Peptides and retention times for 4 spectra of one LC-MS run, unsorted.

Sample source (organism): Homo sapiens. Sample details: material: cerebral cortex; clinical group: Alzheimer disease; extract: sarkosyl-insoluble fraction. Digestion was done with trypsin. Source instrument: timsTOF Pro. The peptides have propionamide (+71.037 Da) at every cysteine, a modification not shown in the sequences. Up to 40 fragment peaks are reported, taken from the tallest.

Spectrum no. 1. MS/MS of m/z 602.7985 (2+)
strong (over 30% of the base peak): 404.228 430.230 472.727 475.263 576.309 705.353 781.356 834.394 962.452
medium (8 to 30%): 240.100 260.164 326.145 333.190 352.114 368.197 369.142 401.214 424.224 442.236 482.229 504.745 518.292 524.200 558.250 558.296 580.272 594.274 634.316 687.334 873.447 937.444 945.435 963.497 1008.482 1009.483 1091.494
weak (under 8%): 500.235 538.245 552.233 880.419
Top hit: LEQEETAAASR (prob. 99%)
Peaks accounted for: 333.190 is y_3 | 404.228 is y_4 | 472.727 is y_9-H2O²⁺ | 475.263 is y_5 | 482.229 is b_4-H2O | 500.235 is b_4 | 558.296 is y_6-H2O | 576.309 is y_6 | 594.274 is prec-NH3²⁺ | 705.353 is y_7 | 834.394 is y_8 | 945.435 is y_9-NH3 | 962.452 is y_9 | 1091.494 is y_10
Recorded at 29.8 min

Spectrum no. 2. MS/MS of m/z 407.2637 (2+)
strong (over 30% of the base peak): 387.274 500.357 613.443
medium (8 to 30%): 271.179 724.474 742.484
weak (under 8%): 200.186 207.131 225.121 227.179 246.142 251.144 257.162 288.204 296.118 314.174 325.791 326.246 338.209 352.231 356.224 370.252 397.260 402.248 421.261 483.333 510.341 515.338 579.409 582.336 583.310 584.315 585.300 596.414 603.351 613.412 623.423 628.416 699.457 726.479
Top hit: AELLVLR (prob. 99%)
Peaks accounted for: 271.179 is y_2-NH3 | 288.204 is y_2 | 314.174 is b_3 | 326.246 is int LLV | 370.252 is y_3-NH3 | 387.274 is y_3 | 483.333 is y_4-NH3 | 500.357 is y_4 | 596.414 is y_5-NH3 | 613.443 is y_5 | 724.474 is y_6-H2O | 742.484 is y_6
Recorded at 50.4 min

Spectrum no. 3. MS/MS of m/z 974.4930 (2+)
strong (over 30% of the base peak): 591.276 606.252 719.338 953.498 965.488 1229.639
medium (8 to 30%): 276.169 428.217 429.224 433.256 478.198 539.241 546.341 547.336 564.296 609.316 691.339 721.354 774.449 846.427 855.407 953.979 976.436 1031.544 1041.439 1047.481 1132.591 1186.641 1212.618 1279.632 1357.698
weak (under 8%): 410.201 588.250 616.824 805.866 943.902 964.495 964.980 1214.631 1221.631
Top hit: IGAADYQPTEQDILR[+0.9840]TR (prob. 90%)
Peaks accounted for: 276.169 is y_2 | 410.201 is b_5-H2O | 428.217 is b_5 | 433.256 is y_3 | 478.198 is int ADYQ | 546.341 is y_4 | 591.276 is b_6 | 691.339 is a_7 | 719.338 is b_7 | 774.449 is y_6 | 965.488 is prec-H2O²⁺ | 1031.544 is y_8 | 1132.591 is y_9 | 1212.618 is y_10-NH3 | 1229.639 is y_10 | 1357.698 is y_11
Recorded at 59.8 min

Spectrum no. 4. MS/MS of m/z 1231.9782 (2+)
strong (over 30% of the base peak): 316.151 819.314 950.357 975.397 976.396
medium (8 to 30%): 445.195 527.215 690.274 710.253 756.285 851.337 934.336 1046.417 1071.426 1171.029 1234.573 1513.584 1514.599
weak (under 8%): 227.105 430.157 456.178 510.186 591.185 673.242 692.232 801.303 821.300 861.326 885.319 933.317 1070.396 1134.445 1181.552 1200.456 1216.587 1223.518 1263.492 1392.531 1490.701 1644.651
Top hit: PDNEAYEMPSEEGYQDYEPEA (prob. 99%)
Peaks accounted for: 227.105 is int EP | 316.151 is y_3 | 430.157 is int DNEA | 445.195 is y_4 | 456.178 is b_4 | 510.186 is b_5-NH3 | 527.215 is b_5 | 673.242 is b_6-NH3 | 690.274 is b_6 | 801.303 is b_7-H2O | 819.314 is b_7 | 851.337 is y_7 | 933.317 is b_8-NH3 | 950.357 is b_8 | 1071.426 is y_9 | 1134.445 is b_10 | 1200.456 is y_10 | 1263.492 is b_11 | 1392.531 is b_12 | 1513.584 is y_13 | 1514.599 is y_13 M+1 | 1644.651 is y_14
Recorded at 67.3 min